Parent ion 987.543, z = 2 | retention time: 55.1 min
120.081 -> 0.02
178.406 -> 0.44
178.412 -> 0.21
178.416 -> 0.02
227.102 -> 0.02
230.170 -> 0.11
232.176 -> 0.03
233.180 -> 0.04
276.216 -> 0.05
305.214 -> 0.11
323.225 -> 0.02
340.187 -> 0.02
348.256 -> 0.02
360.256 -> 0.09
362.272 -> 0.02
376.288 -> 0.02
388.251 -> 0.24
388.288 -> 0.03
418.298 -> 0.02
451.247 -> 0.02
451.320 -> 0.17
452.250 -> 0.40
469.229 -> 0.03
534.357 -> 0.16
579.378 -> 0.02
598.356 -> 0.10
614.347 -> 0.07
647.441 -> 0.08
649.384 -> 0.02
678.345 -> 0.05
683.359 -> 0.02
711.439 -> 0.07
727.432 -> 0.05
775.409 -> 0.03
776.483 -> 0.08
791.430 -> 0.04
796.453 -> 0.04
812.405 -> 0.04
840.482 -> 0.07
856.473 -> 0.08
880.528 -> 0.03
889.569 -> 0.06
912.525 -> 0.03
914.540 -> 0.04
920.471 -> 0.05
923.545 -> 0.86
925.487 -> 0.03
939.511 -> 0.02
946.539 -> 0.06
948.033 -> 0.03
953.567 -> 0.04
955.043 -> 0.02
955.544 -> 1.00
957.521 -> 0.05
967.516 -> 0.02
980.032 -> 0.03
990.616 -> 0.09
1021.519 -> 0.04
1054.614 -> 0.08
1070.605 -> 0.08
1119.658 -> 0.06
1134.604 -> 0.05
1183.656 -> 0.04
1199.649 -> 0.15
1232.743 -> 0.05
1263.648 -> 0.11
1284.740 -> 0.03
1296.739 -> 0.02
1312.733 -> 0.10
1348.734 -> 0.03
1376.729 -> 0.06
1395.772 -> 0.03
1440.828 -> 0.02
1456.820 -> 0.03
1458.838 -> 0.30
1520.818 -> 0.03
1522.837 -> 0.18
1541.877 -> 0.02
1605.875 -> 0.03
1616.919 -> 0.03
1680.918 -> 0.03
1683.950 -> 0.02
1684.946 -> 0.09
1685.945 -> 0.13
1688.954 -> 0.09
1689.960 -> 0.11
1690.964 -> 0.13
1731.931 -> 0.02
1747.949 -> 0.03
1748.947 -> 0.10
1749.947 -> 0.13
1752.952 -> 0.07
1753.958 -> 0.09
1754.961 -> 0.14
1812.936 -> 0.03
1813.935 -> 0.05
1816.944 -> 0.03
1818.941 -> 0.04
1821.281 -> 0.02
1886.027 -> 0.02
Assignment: (+304.21)-M(+15.99)PELETLEIM(+15.99)K(+304.21), 99%
Modifications: a TMTpro tag on the N-terminus, oxidation on M1, oxidation on M10 and a TMTpro tag on K11 | Calculated monoisotopic mass: 1973.0710 Da | Intensity explained: 49% | Cleavages seen: 9 of 10 | Source protein: Pyruvate dehydrogenase phosphatase regulatory subunit, mitochondrial (PDPR, Q8NCN5) | Taxon: Homo sapiens | Stretches of unproven order: P2-E3
Labelled peaks: 955.544 parent-CH4SO++; 452.250 b(1); 1458.838 y(10)-CH4SO; 1522.837 y(10); 451.320 y(1); 534.357 y(2)-CH4SO; 1199.649 b(8)-CH4SO; 305.214 whole tag; 1263.648 b(8); 1312.733 b(9)-CH4SO; 598.356 y(2); 990.616 y(6)-CH4SO; 647.441 y(3)-CH4SO; 856.473 b(5)-CH4SO; 1070.605 b(7)-CH4SO; 1054.614 y(6); 776.483 y(4)-CH4SO; 840.482 y(4); 711.439 y(3); 614.347 b(3)-CH4SO; 889.569 y(5)-CH4SO; 1376.729 b(9); 1119.658 y(7)-CH4SO; 957.521 b(6)-CH4SO; 1134.604 b(7); 1232.743 y(8)-CH4SO; 678.345 b(3); 920.471 b(5); 727.432 b(4)-CH4SO; 791.430 b(4); 953.567 y(5); 1021.519 b(6); 1183.656 y(7); 1348.734 a(9); 1296.739 y(8)

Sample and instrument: The biological source of the sample is Homo sapiens. Recorded for this sample: strain: HCT116; material: cell lysate; extract: soluble fraction after 48-58 °C heat gradient; multiplexed treatments: water control, O-acetyl-ADP-ribose, ADP-ribose, nicotinamide, NAD, AMP (1 mM each). Peptides were produced with trypsin as the protease. MS2 spectra: HCD, acquired on Orbitrap Fusion Lumos.